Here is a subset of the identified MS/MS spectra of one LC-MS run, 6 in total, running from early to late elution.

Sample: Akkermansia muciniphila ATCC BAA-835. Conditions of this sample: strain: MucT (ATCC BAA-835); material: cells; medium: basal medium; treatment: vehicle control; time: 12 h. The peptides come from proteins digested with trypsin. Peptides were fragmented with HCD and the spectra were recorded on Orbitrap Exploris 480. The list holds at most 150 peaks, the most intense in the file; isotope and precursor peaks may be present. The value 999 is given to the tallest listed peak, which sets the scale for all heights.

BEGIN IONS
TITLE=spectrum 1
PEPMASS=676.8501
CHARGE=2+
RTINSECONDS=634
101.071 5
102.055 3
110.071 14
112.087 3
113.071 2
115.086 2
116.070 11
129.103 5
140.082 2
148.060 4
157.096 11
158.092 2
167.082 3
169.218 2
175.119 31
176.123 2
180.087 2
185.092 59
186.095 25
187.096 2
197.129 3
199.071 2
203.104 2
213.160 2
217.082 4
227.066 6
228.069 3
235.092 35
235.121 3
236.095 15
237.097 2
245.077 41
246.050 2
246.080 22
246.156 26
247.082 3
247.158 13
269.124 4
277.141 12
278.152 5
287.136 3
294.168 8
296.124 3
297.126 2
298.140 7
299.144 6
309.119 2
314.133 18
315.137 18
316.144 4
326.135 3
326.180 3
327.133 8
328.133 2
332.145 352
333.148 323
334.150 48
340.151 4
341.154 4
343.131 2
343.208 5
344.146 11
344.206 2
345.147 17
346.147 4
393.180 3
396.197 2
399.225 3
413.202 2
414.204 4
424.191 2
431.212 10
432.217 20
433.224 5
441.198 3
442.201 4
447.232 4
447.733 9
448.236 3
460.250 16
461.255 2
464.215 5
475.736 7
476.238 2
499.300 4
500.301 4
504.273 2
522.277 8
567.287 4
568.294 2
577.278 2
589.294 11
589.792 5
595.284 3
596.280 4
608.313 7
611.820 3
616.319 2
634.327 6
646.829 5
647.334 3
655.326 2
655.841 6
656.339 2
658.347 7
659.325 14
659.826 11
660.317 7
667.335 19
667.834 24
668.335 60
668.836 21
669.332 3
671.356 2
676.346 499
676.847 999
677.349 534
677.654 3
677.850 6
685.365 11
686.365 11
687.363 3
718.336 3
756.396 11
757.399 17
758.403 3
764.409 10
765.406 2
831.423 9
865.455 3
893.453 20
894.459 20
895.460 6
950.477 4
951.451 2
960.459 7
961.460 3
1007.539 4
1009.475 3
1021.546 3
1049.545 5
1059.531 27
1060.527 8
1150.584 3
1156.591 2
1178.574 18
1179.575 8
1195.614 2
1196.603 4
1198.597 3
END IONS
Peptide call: HRVELEEGVER
Est. probability: 99%
Close rivals: none found
Assignments:
m/z 175.119: y1
m/z 460.250: y4
m/z 589.294: y5
m/z 718.336: y6
m/z 831.423: y7
m/z 960.459: y8
m/z 1059.531: y9
m/z 608.313: y10^2
m/z 294.168: b2
m/z 522.277: b4
m/z 764.409: b6
m/z 893.453: b7
m/z 447.232: b7^2
m/z 950.477: b8
m/z 475.736: b8^2
m/z 1049.545: b9
m/z 1178.574: b10
m/z 158.092: y1-NH3
m/z 287.136: y2-NH3
m/z 1198.597: y10-NH3
m/z 277.141: b2-NH3
m/z 504.273: b4-H2O
m/z 865.455: a7
m/z 1021.546: a9
m/z 1150.584: a10
m/z 667.834: prec-H2O^2
m/z 668.335: prec-NH3^2
m/z 676.847: prec^2
m/z 102.055: immonium E
m/z 110.071: immonium H
m/z 112.087: immonium R-NH3
m/z 176.123: y1+i
m/z 461.255: y4+i
m/z 476.238: b8^2+i
m/z 668.836: prec-NH3^2+i
m/z 669.332: prec-NH3^2+2i
m/z 677.349: prec^2+i
m/z 677.850: prec^2+2i
m/z 765.406: b6+i
m/z 894.459: b7+i
m/z 895.460: b7+2i
m/z 961.460: y8+i
m/z 1060.527: y9+i
m/z 1179.575: b10+i

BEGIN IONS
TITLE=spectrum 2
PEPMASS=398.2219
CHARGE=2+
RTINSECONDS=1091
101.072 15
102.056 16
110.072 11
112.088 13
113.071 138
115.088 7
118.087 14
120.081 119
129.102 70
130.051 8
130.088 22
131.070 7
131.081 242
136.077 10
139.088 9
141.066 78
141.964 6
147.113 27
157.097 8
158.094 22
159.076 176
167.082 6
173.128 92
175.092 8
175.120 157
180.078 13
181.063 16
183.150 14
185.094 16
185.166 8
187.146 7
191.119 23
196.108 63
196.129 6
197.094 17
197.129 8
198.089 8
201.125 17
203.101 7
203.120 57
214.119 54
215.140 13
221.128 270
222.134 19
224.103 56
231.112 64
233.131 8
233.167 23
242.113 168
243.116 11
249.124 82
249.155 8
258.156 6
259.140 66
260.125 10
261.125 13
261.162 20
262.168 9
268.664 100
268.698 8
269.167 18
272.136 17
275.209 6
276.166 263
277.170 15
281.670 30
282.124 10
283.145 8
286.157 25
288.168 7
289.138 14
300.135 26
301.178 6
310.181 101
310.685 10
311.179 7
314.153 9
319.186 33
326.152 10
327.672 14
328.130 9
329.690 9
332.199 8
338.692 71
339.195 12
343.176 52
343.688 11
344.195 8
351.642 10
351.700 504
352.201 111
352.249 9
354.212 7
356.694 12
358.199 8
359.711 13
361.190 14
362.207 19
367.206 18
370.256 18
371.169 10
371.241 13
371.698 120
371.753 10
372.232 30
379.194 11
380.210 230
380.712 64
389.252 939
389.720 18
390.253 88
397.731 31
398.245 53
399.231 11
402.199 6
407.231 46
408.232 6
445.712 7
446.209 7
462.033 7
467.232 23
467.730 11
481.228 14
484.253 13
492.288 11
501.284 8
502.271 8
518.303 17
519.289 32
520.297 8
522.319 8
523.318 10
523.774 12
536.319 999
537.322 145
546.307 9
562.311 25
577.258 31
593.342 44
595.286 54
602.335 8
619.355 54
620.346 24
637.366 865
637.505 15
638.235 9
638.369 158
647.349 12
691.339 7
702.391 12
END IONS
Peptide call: GTTFLTR
Est. probability: 99%
Close rivals: none found
Assignments:
m/z 175.120: y1
m/z 276.166: y2
m/z 389.252: y3
m/z 536.319: y4
m/z 268.664: y4^2
m/z 637.366: y5
m/z 319.186: y5^2
m/z 159.076: b2
m/z 260.125: b3
m/z 158.094: y1-NH3
m/z 258.156: y2-H2O
m/z 259.140: y2-NH3
m/z 371.241: y3-H2O
m/z 518.303: y4-H2O
m/z 519.289: y4-NH3
m/z 619.355: y5-H2O
m/z 620.346: y5-NH3
m/z 310.181: y5-H2O^2
m/z 141.066: b2-H2O
m/z 242.113: b3-H2O
m/z 502.271: b5-H2O
m/z 131.081: a2
m/z 185.094: TT-H2O internal
m/z 187.146: LT-CO internal
m/z 197.129: LT-H2O internal
m/z 203.101: TT internal
m/z 215.140: LT internal
m/z 221.128: TF-CO internal
m/z 231.112: TF-H2O internal
m/z 233.167: FL-CO internal
m/z 249.124: TF internal
m/z 261.162: FL internal
m/z 344.195: TFL-H2O internal
m/z 362.207: TFL internal
m/z 112.088: immonium R-NH3
m/z 120.081: immonium F
m/z 222.134: TF-CO internal+i
m/z 243.116: b3-H2O+i
m/z 262.168: FL internal+i
m/z 269.167: y4^2+i
m/z 277.170: y2+i
m/z 310.685: y5-H2O^2+i
m/z 390.253: y3+i
m/z 520.297: y4-NH3+i
m/z 537.322: y4+i
m/z 638.369: y5+i

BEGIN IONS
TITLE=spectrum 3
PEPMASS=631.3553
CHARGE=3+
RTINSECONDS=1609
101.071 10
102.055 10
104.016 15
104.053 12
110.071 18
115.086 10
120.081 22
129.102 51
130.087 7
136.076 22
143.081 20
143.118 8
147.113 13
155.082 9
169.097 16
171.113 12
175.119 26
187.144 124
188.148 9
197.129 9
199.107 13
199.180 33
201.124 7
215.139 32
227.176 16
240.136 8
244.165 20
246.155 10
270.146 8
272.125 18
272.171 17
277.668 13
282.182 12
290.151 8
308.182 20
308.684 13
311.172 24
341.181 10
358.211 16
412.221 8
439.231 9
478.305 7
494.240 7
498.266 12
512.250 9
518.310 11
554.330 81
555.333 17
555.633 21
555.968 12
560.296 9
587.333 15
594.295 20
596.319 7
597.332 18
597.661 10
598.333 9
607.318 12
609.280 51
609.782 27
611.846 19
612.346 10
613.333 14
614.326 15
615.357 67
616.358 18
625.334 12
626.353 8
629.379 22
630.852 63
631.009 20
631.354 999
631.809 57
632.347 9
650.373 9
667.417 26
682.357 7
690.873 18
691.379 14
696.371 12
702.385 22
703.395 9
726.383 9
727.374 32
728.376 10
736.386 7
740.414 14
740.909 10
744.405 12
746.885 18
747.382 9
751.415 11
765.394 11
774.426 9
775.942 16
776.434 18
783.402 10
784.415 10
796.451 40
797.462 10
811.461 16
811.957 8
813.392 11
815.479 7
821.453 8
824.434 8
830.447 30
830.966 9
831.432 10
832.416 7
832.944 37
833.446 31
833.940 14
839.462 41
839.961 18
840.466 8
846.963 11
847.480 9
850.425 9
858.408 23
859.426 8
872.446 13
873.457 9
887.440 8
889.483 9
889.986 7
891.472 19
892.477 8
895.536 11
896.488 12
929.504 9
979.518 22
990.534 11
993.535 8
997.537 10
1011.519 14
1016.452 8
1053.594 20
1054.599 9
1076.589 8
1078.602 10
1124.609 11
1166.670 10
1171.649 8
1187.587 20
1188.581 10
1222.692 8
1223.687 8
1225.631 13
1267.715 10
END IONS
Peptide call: TITATHTLGTVELPVNPK
Est. probability: 99%
Close rivals: none found
Assignments:
m/z 147.113: y1
m/z 244.165: y2
m/z 358.211: y3
m/z 554.330: y5
m/z 277.668: y5^2
m/z 667.417: y6
m/z 796.451: y7
m/z 895.536: y8
m/z 1053.594: y10
m/z 1166.670: y11
m/z 1267.715: y12
m/z 215.139: b2
m/z 625.334: b6
m/z 726.383: b7
m/z 839.462: b8
m/z 896.488: b9
m/z 997.537: b10
m/z 1225.631: b12
m/z 613.333: b12^2
m/z 129.102: y1-H2O
m/z 130.087: y1-NH3
m/z 341.181: y3-NH3
m/z 744.405: y14-H2O^2
m/z 830.447: y16-H2O^2
m/z 830.966: y16-NH3^2
m/z 197.129: b2-H2O
m/z 607.318: b6-H2O
m/z 821.453: b8-H2O
m/z 979.518: b10-H2O
m/z 1078.602: b11-H2O
m/z 187.144: a2
m/z 597.332: a6
m/z 631.354: prec^3
m/z 311.172: PVN internal
m/z 102.055: immonium E
m/z 110.071: immonium H
m/z 188.148: a2+i
m/z 555.333: y5+i
m/z 598.333: a6+i
m/z 797.462: y7+i
m/z 840.466: b8+i
m/z 1054.599: y10+i

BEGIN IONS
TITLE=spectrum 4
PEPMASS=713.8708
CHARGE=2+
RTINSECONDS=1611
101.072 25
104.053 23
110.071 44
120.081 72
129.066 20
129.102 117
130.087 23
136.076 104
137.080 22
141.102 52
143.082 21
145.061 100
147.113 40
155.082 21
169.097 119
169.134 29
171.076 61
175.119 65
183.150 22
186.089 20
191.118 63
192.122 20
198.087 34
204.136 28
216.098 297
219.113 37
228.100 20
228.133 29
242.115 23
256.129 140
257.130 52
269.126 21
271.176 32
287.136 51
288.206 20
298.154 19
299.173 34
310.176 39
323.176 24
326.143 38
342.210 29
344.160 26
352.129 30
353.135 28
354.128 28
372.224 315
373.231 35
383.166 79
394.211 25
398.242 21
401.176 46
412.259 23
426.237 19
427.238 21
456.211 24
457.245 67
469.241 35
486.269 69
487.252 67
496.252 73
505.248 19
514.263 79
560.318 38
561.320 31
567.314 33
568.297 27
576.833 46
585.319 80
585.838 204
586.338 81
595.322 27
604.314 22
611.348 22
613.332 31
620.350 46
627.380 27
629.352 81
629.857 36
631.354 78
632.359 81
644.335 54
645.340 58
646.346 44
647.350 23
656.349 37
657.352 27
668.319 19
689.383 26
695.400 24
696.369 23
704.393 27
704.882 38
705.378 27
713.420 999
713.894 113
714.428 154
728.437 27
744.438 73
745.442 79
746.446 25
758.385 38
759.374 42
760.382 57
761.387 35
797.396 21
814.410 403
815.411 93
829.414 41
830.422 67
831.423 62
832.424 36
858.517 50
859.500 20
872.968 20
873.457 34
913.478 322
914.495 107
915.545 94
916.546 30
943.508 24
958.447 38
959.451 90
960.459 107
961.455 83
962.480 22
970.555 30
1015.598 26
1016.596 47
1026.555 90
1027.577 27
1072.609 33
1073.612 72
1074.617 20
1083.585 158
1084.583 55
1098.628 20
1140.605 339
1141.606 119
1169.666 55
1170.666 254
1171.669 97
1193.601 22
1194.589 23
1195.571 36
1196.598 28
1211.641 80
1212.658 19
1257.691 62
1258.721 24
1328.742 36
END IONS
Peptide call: SGAAGGLVTGAQFYK
Est. probability: 99%
Close rivals: none found
Assignments:
m/z 147.113: y1
m/z 310.176: y2
m/z 457.245: y3
m/z 814.410: y7
m/z 913.478: y8
m/z 1026.555: y9
m/z 1083.585: y10
m/z 1140.605: y11
m/z 1211.641: y12
m/z 145.061: b2
m/z 216.098: b3
m/z 287.136: b4
m/z 344.160: b5
m/z 401.176: b6
m/z 514.263: b7
m/z 613.332: b8
m/z 129.102: y1-H2O
m/z 130.087: y1-NH3
m/z 198.087: b3-H2O
m/z 269.126: b4-H2O
m/z 326.143: b5-H2O
m/z 383.166: b6-H2O
m/z 496.252: b7-H2O
m/z 595.322: b8-H2O
m/z 696.369: b9-H2O
m/z 486.269: a7
m/z 186.089: AGG internal
m/z 228.133: GGL internal
m/z 299.173: AGGL internal
m/z 101.072: immonium Q
m/z 120.081: immonium F
m/z 136.076: immonium Y
m/z 137.080: immonium Y+i
m/z 815.411: y7+i
m/z 1084.583: y10+i
m/z 1141.606: y11+i

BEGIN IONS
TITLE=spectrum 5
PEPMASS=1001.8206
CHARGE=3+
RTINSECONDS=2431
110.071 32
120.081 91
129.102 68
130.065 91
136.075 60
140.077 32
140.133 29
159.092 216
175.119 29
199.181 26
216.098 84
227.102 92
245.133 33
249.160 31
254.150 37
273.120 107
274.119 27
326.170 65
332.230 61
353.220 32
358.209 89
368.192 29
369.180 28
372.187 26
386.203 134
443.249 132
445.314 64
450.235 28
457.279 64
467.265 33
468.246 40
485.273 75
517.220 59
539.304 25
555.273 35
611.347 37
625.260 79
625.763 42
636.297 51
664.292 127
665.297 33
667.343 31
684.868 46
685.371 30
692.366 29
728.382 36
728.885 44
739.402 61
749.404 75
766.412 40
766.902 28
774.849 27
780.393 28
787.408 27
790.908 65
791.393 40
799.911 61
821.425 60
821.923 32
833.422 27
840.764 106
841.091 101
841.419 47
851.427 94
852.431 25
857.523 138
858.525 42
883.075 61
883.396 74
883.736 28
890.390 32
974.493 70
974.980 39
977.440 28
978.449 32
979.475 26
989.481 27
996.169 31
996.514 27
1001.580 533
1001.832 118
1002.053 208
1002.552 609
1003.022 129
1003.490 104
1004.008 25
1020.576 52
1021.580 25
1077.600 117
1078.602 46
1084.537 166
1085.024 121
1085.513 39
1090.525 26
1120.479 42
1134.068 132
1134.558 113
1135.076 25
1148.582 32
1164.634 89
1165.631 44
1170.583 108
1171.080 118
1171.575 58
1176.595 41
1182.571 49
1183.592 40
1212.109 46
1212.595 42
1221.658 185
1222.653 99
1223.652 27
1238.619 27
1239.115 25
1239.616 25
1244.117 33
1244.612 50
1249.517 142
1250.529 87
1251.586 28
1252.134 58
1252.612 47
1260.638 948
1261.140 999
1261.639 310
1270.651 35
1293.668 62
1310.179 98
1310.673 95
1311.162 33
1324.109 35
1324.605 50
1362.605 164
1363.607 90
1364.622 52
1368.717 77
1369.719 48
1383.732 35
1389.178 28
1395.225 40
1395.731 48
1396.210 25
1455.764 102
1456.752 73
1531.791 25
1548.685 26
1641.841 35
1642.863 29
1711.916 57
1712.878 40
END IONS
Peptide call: YICHFPETEEIWSFGSGYGGNALLGKK
Est. probability: 99%
Close rivals: none found
Assignments:
m/z 332.230: y3
m/z 445.314: y4
m/z 857.523: y9
m/z 1020.576: y10
m/z 1077.600: y11
m/z 539.304: y11^2
m/z 1164.634: y12
m/z 1221.658: y13
m/z 1368.717: y14
m/z 684.868: y14^2
m/z 1455.764: y15
m/z 728.382: y15^2
m/z 1641.841: y16
m/z 821.425: y16^2
m/z 1170.583: y22^2
m/z 1244.117: y23^2
m/z 517.220: b4
m/z 664.292: b5
m/z 890.390: b7
m/z 1120.479: b9
m/z 1249.517: b10
m/z 625.260: b10^2
m/z 1362.605: b11
m/z 1548.685: b12
m/z 774.849: b12^2
m/z 129.102: y1-H2O
m/z 249.160: a2
m/z 636.297: a5
m/z 110.071: immonium H
m/z 120.081: immonium F
m/z 136.075: immonium Y
m/z 159.092: immonium W
m/z 625.763: b10^2+i
m/z 665.297: b5+i
m/z 685.371: y14^2+i
m/z 728.885: y15^2+i
m/z 821.923: y16^2+i
m/z 858.525: y9+i
m/z 1021.580: y10+i
m/z 1078.602: y11+i
m/z 1165.631: y12+i
m/z 1171.080: y22^2+i
m/z 1171.575: y22^2+2i
m/z 1222.653: y13+i
m/z 1223.652: y13+2i
m/z 1244.612: y23^2+i
m/z 1250.529: b10+i
m/z 1363.607: b11+i
m/z 1364.622: b11+2i
m/z 1369.719: y14+i
Apparently also in the isolation window: SQGLVPGVVYGPGFDNVNIQVDAREFAR/3 at m/z 1002.18, with y1 175.119, b2 216.098, b3 273.120, b4 386.203, b5 485.273, y6 749.404, y13 1531.791

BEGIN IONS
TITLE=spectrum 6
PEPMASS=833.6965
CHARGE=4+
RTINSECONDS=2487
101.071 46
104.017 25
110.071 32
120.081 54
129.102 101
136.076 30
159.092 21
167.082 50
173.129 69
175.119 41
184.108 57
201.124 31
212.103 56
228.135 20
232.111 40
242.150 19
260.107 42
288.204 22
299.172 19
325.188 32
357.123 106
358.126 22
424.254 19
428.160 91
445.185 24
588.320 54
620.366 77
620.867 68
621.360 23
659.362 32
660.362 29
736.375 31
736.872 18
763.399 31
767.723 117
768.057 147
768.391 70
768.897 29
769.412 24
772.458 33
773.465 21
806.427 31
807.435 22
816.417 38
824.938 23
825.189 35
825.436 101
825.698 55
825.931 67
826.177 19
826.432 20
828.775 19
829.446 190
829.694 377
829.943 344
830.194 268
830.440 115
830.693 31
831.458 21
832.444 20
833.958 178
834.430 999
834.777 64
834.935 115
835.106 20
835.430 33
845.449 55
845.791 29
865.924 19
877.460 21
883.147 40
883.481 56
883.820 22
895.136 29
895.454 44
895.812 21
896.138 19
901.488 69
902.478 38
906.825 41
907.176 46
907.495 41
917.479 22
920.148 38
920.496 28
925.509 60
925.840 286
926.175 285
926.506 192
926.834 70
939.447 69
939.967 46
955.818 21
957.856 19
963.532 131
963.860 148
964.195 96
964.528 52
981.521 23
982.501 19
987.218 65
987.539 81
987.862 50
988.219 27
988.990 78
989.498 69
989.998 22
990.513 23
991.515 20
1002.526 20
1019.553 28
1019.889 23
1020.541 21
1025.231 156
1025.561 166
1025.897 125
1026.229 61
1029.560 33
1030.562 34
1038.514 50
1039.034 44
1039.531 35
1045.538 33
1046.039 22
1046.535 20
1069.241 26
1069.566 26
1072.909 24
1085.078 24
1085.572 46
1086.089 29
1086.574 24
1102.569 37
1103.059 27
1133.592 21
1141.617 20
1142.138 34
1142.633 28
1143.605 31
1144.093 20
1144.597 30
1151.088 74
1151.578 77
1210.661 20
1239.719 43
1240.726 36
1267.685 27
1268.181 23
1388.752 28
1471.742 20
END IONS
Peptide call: QMNALGALNHLMTNRQEGIPLKELAHYLR
Est. probability: 99%
Close rivals: none found
Assignments:
m/z 175.119: y1
m/z 288.204: y2
m/z 588.320: y4
m/z 659.362: y5
m/z 772.458: y6
m/z 901.488: y7
m/z 1239.719: y10
m/z 620.366: y10^2
m/z 1019.553: y17^2
m/z 1085.078: y18^2
m/z 1141.617: y19^2
m/z 925.509: y24^3
m/z 260.107: b2
m/z 445.185: b4
m/z 357.123: b3-NH3
m/z 428.160: b4-NH3
m/z 895.454: b9-H2O
m/z 1038.514: b19-NH3^2
m/z 101.071: a1
m/z 232.111: a2
m/z 829.446: prec-NH3^4
m/z 242.150: ALG internal
m/z 299.172: NAL internal
m/z 110.071: immonium H
m/z 136.076: immonium Y
m/z 358.126: b3-NH3+i
m/z 620.867: y10^2+i
m/z 773.465: y6+i
m/z 829.694: prec-NH3^4+i
m/z 829.943: prec-NH3^4+2i
m/z 830.194: prec-NH3^4+3i
m/z 1085.572: y18^2+i
m/z 1240.726: y10+i